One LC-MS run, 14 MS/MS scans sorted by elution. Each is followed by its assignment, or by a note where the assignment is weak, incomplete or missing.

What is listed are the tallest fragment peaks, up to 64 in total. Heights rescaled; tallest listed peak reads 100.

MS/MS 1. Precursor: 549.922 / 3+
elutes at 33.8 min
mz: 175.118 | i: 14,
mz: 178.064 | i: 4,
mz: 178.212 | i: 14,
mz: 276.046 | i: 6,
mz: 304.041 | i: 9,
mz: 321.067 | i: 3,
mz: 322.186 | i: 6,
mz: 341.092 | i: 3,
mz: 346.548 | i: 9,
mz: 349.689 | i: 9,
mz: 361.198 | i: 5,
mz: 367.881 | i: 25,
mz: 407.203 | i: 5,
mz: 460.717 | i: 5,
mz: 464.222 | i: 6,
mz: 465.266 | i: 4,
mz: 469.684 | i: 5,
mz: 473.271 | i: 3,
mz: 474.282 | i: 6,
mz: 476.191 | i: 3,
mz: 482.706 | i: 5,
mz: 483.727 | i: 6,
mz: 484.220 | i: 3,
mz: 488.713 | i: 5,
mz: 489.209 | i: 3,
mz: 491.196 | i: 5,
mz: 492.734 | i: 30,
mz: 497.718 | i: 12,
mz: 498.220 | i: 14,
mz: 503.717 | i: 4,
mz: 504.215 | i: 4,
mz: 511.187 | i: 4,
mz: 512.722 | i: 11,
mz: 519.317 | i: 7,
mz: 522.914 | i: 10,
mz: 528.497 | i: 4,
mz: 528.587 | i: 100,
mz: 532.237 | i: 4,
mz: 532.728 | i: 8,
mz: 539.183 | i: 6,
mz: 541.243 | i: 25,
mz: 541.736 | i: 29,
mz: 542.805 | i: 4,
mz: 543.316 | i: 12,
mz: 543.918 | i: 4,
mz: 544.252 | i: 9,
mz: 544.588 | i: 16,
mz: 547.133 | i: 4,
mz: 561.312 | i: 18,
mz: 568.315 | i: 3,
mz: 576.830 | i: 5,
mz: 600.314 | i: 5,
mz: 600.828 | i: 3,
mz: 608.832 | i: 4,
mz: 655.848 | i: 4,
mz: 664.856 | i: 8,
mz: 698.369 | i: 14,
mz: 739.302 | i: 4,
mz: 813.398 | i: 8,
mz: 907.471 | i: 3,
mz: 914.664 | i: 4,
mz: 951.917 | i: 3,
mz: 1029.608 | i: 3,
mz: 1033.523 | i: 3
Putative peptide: unassigned

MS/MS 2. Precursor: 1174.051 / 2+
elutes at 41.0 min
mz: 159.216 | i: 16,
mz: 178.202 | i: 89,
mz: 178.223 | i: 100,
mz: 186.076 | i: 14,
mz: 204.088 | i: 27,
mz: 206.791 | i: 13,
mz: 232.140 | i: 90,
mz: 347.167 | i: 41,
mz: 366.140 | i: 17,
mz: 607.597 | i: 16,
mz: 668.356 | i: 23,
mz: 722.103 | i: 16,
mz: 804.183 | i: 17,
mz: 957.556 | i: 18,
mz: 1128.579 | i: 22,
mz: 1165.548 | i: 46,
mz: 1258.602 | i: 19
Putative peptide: VNKDDEEFIESNKMHAIN[Deamidated]GR, 60%
Annotation: {"y2": 232.140, "y3": 347.167, "y6": 668.356, "y10": 1128.579, "precursor-NH3++": 1165.548}

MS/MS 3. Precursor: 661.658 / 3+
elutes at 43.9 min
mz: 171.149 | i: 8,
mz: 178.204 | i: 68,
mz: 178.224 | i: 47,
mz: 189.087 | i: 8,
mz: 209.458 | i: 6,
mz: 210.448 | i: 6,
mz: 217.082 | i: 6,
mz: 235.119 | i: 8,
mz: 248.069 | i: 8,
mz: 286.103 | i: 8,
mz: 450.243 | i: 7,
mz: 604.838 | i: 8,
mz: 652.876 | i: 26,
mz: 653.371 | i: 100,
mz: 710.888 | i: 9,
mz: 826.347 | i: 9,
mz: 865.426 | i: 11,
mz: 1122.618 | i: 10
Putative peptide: DTSC[Carbamidomethyl]VDPPSVKN[Deamidated]AHIVSR, 50%
Annotation: {"a2": 189.087, "b2": 217.082, "b3-H2O": 286.103, "y11++": 604.838, "y12++": 653.371, "y13++": 710.888}

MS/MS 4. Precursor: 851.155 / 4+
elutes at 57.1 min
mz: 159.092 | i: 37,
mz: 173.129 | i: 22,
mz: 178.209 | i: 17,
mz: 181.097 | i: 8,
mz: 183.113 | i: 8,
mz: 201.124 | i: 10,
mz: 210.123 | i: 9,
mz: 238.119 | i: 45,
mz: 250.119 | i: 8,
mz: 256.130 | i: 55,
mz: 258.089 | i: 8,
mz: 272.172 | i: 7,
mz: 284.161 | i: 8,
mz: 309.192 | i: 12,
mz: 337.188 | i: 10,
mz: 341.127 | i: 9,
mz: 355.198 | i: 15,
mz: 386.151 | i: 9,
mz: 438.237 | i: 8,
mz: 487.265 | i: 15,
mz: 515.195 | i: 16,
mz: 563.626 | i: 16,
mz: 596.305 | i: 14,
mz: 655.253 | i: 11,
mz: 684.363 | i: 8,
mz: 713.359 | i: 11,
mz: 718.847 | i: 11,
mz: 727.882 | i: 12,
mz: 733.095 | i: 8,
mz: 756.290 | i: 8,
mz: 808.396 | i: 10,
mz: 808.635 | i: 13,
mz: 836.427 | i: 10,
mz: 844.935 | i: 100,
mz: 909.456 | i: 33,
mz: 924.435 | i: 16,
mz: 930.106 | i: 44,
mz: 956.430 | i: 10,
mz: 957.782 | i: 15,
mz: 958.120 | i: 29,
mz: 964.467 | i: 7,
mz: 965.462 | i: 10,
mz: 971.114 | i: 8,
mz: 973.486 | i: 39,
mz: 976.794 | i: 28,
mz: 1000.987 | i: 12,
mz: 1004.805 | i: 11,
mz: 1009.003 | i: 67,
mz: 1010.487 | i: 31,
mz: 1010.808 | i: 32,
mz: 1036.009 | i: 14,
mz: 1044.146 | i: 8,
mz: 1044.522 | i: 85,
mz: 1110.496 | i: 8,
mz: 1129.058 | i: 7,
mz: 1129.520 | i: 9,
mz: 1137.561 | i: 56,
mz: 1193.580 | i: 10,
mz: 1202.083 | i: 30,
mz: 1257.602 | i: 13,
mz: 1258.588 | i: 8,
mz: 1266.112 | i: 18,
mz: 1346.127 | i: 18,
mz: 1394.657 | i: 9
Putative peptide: unassigned

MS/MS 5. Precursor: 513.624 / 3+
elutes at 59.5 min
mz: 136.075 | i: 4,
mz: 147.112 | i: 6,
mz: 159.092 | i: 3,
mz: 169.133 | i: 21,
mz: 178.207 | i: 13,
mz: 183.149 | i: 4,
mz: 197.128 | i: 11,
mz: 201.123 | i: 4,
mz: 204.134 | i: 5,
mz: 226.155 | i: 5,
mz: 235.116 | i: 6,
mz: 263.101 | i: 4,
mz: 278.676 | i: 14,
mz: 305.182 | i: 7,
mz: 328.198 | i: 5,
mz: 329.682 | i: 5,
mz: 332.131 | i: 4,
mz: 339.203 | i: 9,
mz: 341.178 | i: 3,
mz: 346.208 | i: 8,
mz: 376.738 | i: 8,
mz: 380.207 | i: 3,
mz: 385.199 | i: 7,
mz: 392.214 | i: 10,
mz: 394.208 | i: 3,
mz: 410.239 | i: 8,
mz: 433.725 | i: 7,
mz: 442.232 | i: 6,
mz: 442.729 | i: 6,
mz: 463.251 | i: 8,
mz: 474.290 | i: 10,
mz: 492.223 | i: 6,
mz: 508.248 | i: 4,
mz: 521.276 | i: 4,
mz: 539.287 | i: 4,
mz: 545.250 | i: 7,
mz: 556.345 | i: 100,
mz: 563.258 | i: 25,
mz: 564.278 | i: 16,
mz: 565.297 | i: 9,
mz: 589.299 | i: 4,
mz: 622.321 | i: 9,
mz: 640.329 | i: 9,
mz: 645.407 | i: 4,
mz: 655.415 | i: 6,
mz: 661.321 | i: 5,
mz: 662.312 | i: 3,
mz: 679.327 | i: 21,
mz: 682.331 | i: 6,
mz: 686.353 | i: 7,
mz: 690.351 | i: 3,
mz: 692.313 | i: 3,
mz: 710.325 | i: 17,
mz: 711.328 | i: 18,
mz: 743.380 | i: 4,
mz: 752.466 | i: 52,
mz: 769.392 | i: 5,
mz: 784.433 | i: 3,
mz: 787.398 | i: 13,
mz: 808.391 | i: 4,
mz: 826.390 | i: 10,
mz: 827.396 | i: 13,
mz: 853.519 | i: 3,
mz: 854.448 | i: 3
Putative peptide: PKDPTFTPVPIQAK, 99%
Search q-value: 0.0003
Annotation: {"y1": 147.112, "int. PV-CO": 169.133, "int. PV": 197.128, "y2-NH3": 201.123, "b2": 226.155, "y5++": 278.676, "y3-H2O": 328.198, "int. PIQ": 339.203, "b3": 341.178, "y3": 346.208, "y7++": 376.738, "b7-H2O++": 385.199, "int. PIQA": 410.239, "b8-H2O++": 433.725, "int. KDPT": 442.232, "b8++": 442.729, "b5-H2O": 521.276, "b5": 539.287, "y5": 556.345, "y6": 655.415, "b6": 686.353, "y7": 752.466, "b7-H2O": 769.392, "b7": 787.398, "y8": 853.519}

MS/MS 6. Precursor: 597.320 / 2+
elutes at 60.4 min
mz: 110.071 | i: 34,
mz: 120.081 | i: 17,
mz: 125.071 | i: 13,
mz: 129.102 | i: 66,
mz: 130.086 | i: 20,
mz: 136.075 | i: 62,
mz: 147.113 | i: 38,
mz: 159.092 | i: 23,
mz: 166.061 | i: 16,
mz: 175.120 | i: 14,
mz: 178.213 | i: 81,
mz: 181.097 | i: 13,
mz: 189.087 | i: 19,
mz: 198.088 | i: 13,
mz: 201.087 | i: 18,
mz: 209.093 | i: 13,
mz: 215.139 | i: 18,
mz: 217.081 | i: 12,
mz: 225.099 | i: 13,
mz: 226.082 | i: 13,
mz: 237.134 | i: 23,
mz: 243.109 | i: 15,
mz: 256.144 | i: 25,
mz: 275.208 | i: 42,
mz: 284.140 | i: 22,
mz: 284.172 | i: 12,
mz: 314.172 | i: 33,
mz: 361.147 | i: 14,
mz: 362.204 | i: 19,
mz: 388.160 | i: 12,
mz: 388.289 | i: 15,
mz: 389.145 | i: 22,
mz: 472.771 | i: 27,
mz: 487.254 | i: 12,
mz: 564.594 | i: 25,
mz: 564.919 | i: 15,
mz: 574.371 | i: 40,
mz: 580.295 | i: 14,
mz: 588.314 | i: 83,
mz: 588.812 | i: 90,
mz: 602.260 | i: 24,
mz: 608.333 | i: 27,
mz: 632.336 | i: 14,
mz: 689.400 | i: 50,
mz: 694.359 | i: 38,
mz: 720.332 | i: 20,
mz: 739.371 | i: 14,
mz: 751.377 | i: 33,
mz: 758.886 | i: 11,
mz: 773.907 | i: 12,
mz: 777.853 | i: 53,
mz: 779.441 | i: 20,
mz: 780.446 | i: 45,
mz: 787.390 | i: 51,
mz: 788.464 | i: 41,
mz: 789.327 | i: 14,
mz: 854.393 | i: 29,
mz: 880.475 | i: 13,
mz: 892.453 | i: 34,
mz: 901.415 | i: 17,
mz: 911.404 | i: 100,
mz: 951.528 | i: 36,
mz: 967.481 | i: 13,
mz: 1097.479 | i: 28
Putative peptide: QNYVDWIKK, 99%
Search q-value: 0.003
Annotation: {"y1-H2O": 129.102, "y1-NH3": 130.086, "immonium Y": 136.075, "y1": 147.113, "immonium W": 159.092, "b2-H2O": 225.099, "b2-NH3": 226.082, "b2": 243.109, "y2": 275.208, "b3-H2O": 388.160, "y3": 388.289, "b3-NH3": 389.145, "y4": 574.371, "precursor-H2O++": 588.314, "precursor-NH3++": 588.812, "b5-H2O": 602.260, "y5": 689.400, "y6": 788.464, "b6-NH3": 789.327, "b7-H2O": 901.415, "y7": 951.528}

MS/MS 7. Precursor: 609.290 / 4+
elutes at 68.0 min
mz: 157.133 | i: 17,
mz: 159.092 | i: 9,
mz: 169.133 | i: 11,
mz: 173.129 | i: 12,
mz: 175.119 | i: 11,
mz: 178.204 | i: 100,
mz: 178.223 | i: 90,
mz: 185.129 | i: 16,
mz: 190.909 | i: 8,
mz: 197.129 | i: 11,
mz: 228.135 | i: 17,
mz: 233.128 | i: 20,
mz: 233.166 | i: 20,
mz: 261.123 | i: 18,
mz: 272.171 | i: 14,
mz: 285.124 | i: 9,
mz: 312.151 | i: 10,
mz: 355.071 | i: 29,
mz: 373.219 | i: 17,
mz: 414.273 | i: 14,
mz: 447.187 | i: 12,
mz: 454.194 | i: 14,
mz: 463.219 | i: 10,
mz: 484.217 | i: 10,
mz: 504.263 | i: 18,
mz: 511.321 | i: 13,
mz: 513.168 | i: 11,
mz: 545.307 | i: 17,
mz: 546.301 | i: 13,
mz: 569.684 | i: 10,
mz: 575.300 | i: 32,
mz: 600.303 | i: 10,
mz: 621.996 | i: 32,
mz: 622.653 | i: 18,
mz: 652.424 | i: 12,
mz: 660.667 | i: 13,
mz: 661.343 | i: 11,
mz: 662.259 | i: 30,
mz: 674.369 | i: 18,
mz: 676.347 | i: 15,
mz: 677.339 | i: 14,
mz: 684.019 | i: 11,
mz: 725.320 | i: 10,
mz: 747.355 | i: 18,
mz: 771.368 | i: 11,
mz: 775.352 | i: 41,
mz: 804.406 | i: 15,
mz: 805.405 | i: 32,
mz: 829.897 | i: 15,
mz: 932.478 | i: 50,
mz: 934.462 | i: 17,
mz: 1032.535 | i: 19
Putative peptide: REEC[Carbamidomethyl]SIPVC[Carbamidomethyl]GQDQVTVAMTPR at M+1, 90%
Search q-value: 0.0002
Annotation: {"y1": 175.119, "y2": 272.171, "y3": 373.219, "y4": 504.263, "y5": 575.300, "b5": 662.259, "y6": 674.369, "b6": 775.352, "y15++": 829.897}

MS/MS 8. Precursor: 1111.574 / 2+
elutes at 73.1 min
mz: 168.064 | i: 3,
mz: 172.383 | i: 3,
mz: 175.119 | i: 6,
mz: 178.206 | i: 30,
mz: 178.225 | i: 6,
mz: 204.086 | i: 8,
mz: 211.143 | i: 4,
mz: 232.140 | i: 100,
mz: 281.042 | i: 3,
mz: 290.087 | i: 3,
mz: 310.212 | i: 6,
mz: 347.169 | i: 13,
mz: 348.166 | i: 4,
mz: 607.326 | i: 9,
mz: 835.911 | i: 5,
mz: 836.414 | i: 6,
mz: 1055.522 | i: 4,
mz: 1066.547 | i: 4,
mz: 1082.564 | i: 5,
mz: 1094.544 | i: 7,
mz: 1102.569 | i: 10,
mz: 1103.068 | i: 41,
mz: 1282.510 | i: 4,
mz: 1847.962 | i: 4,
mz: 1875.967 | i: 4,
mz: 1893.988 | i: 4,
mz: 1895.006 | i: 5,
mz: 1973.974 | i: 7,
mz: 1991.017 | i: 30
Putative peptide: LPVIENKVC[Carbamidomethyl]NRYEFLN[Deamidated]GR, 90%
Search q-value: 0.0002
Annotation: {"y1": 175.119, "b2": 211.143, "y2": 232.140, "b3": 310.212, "y3": 347.169, "y5": 607.326, "y13++": 835.911, "y13++ 13C": 836.414, "y8": 1055.522, "precursor-H2O++": 1102.569, "precursor-NH3++": 1103.068, "b15": 1875.967, "b16-NH3": 1973.974, "b16": 1991.017}

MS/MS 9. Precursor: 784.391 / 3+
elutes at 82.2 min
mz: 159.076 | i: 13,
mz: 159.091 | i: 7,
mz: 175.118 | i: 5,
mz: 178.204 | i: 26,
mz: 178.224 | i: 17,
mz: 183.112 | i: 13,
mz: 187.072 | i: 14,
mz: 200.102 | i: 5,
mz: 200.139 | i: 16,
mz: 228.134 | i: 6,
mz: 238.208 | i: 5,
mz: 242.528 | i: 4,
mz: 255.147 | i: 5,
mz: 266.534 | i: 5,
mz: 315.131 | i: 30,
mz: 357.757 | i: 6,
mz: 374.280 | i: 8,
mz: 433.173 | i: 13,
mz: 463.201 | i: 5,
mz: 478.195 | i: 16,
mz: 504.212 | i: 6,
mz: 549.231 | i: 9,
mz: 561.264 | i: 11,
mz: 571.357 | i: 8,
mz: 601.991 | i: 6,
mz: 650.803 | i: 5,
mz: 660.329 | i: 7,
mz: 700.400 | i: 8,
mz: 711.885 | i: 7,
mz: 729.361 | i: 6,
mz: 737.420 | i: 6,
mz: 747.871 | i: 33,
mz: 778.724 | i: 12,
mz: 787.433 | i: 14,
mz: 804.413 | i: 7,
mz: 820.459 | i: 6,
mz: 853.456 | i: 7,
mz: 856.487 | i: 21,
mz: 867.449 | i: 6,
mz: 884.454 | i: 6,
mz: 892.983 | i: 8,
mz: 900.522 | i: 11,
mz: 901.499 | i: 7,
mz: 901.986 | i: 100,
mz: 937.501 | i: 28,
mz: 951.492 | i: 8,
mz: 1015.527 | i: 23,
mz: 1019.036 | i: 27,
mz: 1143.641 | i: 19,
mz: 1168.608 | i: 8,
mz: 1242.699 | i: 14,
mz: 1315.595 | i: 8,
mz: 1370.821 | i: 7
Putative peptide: QVGNKFFLTNGEMM[Oxidation]TFDKVK at M+1, 75%; or QVGNKFFLTNGEM[Oxidation]MTFDKVK at M+1, 5%
Annotation (top candidate): {"a2": 200.139, "b2": 228.134, "b5-H2O++": 255.147, "y3": 374.280, "y6": 737.420, "y7-CH4SO": 820.459, "y7": 884.454, "y8-CH4SO": 951.492, "y11": 1315.595}

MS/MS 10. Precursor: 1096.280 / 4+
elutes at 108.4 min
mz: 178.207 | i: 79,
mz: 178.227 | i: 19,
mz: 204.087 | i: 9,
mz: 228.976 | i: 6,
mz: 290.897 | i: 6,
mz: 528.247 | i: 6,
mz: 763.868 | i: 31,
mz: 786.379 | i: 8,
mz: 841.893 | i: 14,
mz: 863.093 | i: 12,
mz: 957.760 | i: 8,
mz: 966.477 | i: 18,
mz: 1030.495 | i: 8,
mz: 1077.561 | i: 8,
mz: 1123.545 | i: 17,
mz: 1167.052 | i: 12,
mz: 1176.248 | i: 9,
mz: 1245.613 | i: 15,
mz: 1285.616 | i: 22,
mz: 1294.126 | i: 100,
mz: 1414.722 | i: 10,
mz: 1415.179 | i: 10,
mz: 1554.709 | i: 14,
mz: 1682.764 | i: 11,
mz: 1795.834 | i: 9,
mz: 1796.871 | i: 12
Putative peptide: TPFITHPGYDTGNGIQ[Ammonia-loss]LPGTSGQQPTVGQQMIFEEHGFRR, 20%; or TPFITHPGYDTGN[Ammonia-loss]GIQLPGTSGQQPTVGQQMIFEEHGFRR, 15%
Annotation (top candidate): {"b15++": 786.379, "b16++": 841.893, "y23+++": 863.093, "y16++": 966.477, "y17++": 1030.495, "y31+++": 1123.545, "y22++": 1245.613, "y23-NH3++": 1285.616, "y23++": 1294.126, "b15-NH3": 1554.709, "b16": 1682.764, "b17": 1795.834}

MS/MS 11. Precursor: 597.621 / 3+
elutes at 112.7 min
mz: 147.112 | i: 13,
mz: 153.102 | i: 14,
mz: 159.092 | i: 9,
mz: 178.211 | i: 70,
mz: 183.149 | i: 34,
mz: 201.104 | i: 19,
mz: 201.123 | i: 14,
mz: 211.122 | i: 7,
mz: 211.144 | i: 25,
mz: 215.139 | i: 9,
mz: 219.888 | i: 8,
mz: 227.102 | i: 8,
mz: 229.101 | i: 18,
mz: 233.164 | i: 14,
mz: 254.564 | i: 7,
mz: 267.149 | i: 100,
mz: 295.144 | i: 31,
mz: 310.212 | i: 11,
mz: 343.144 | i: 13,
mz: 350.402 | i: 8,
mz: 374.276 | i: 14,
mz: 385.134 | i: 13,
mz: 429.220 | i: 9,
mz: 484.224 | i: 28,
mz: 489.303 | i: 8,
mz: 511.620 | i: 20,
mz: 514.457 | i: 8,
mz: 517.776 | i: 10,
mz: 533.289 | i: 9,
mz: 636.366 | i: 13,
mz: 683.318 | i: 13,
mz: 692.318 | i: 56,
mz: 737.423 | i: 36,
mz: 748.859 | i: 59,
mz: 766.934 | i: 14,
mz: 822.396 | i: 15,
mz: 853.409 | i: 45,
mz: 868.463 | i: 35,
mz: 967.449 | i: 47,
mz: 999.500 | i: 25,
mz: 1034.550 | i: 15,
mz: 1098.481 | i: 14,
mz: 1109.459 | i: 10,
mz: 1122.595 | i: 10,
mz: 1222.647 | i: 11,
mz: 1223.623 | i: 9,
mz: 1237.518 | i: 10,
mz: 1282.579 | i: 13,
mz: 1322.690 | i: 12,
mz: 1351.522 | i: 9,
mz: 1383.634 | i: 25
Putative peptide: FFLTN[Ammonia-loss]GEMMTFDKVK, 70%
Annotation: {"y1": 147.112, "int. LT": 215.139, "a2": 267.149, "b2": 295.144, "y3": 374.276, "int. TN[Ammonia-loss]GE": 385.134, "y4": 489.303, "y5": 636.366, "y12-H2O++": 683.318, "y12++": 692.318, "y6": 737.423, "y13++": 748.859, "y14++": 822.396, "y7": 868.463, "y8": 999.500, "y11": 1282.579, "y12": 1383.634}

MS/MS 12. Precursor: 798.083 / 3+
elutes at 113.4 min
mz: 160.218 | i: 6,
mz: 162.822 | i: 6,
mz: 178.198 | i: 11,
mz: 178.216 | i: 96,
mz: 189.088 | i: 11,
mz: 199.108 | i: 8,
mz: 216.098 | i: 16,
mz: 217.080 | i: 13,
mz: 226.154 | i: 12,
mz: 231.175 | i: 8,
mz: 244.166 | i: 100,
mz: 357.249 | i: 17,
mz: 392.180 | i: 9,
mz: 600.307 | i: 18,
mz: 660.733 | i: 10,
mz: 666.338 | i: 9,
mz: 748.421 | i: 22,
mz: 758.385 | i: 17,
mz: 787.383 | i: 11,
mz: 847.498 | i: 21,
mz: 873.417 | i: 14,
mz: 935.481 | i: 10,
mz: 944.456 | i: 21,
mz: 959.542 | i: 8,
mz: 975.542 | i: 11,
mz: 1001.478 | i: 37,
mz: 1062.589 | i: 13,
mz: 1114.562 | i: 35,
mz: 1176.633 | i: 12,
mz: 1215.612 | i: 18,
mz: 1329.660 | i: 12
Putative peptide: DTINRWSAGLTNSQVDLYIPK at M+1, 99%
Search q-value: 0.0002
Annotation: {"a2": 189.088, "int. TN": 216.098, "b2": 217.080, "y2-H2O": 226.154, "y2": 244.166, "y3": 357.249, "int. DLY": 392.180, "b5": 600.307, "y6": 748.421, "y7": 847.498, "b7": 873.417, "b8": 944.456, "y8": 975.542, "b9": 1001.478, "y9": 1062.589, "b10": 1114.562, "y10": 1176.633, "b11": 1215.612, "b12": 1329.660}

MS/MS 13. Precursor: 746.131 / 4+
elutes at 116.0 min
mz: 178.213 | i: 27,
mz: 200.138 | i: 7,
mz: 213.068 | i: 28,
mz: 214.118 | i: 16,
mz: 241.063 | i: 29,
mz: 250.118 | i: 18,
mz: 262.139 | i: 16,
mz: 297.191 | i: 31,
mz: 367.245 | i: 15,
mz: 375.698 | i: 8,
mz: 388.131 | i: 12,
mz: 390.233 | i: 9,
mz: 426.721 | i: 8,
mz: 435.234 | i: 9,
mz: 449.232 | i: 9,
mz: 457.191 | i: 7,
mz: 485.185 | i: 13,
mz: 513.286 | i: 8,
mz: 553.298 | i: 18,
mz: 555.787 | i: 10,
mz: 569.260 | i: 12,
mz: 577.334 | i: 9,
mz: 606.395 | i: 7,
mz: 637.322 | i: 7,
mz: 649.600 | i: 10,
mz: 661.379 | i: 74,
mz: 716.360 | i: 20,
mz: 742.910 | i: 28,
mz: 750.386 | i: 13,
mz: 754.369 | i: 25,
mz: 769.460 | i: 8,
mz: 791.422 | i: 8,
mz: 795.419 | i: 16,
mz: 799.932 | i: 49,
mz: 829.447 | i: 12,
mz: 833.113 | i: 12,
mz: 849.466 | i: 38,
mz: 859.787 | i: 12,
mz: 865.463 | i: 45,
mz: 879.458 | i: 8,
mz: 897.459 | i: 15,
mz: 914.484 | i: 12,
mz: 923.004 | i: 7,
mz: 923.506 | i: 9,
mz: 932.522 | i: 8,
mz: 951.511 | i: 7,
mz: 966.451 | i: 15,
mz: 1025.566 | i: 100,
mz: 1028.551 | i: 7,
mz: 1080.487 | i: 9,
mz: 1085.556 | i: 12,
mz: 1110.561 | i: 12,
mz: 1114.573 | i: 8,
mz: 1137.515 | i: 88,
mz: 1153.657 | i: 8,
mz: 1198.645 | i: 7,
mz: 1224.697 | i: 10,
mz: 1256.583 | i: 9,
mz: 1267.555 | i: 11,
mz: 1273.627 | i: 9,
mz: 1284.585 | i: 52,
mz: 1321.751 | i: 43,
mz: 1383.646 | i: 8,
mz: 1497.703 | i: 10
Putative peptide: C[Pyro-carbamidomethyl]PFPLRPDNGFVNYPAKPVLYYKDK, 75%
Annotation: {"int. AK": 200.138, "a2": 213.068, "int. VN": 214.118, "b2": 241.063, "y2": 262.139, "int. PAK": 297.191, "int. PLR": 367.245, "b3": 388.131, "y3": 390.233, "a4": 457.191, "b4": 485.185, "y8++": 513.286, "y4": 553.298, "b10++": 569.260, "y9++": 577.334, "int. PAKPVL": 606.395, "y11++": 661.379, "y5": 716.360, "y12++": 742.910, "b6": 754.369, "y13-NH3++": 791.422, "y20+++": 795.419, "y13++": 799.932, "y6": 829.447, "y21+++": 833.113, "y14++": 849.466, "y22+++": 865.463, "y23+++": 914.484, "y15++": 923.004, "y15++ 13C": 923.506, "y16++": 951.511, "b8": 966.451, "y8": 1025.566, "b9": 1080.487, "y19++": 1114.573, "b10": 1137.515, "y9": 1153.657, "y10": 1224.697, "a11": 1256.583, "b11-NH3": 1267.555, "b11": 1284.585, "y11": 1321.751, "b12": 1383.646, "b13": 1497.703}

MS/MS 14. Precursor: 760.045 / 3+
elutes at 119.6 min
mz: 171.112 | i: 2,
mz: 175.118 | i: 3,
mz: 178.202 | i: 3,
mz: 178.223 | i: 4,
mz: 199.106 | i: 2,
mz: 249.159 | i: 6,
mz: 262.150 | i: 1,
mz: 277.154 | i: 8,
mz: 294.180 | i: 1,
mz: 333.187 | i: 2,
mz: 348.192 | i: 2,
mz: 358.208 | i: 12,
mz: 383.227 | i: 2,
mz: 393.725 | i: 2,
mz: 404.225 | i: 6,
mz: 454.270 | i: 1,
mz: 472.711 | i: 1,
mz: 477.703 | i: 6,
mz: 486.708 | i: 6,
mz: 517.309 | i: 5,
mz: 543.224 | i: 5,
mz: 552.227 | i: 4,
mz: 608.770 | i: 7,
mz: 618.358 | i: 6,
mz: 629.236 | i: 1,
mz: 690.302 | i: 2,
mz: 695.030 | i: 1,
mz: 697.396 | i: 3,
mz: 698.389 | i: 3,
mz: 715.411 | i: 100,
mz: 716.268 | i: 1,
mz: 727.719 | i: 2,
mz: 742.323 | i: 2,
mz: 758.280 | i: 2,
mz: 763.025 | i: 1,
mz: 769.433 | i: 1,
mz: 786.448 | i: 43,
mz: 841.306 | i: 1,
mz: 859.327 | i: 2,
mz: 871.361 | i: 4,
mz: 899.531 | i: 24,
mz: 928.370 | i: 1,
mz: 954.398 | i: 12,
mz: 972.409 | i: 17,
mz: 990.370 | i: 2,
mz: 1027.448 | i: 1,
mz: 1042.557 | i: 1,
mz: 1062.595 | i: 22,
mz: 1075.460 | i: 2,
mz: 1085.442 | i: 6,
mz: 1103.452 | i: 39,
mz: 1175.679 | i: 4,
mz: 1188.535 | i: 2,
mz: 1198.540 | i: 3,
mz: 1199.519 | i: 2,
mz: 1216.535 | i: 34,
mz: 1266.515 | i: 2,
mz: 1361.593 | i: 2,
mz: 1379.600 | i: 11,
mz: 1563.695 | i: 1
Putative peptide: LPQGC[Carbamidomethyl]GEQ[Deamidated]TMIYLAPTLAASR, 80%; or LPQ[Deamidated]GC[Carbamidomethyl]GEQTMIYLAPTLAASR, 15%
Annotation (top candidate): {"int. PT-CO": 171.112, "y1": 175.118, "int. PT": 199.106, "int. IY-CO": 249.159, "y2": 262.150, "int. IY": 277.154, "y3": 333.187, "int. YLA": 348.192, "y7++": 358.208, "int. LAPT": 383.227, "y8++": 393.725, "y4": 404.225, "y5": 517.309, "y6": 618.358, "int. PQGC[Carbamidomethyl]GE": 629.236, "y7-H2O": 697.396, "y7-NH3": 698.389, "y7": 715.411, "b7": 742.323, "y8": 786.448, "b8": 871.361, "y9": 899.531, "b9-H2O": 954.398, "b9": 972.409, "y10": 1062.595, "a10": 1075.460, "b10-H2O": 1085.442, "b10": 1103.452, "y11": 1175.679, "a11": 1188.535, "b11": 1216.535, "b12-H2O": 1361.593, "b12": 1379.600}

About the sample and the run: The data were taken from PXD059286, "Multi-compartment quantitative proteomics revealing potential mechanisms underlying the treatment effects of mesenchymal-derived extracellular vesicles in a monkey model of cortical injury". The sample derives from Macaca mulatta. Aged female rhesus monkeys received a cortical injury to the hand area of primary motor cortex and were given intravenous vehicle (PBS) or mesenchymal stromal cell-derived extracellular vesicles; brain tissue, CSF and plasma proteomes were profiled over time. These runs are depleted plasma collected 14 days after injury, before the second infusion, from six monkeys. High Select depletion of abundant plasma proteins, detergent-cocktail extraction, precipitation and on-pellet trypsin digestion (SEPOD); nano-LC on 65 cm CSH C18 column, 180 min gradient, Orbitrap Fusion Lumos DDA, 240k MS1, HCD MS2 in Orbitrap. Sample conditions: material: depleted plasma; health: cortical injury of primary motor cortex; time: 14 days after injury (before second infusion). The proteins had been digested by trypsin. MS/MS on Orbitrap Fusion Lumos, fragmentation by HCD.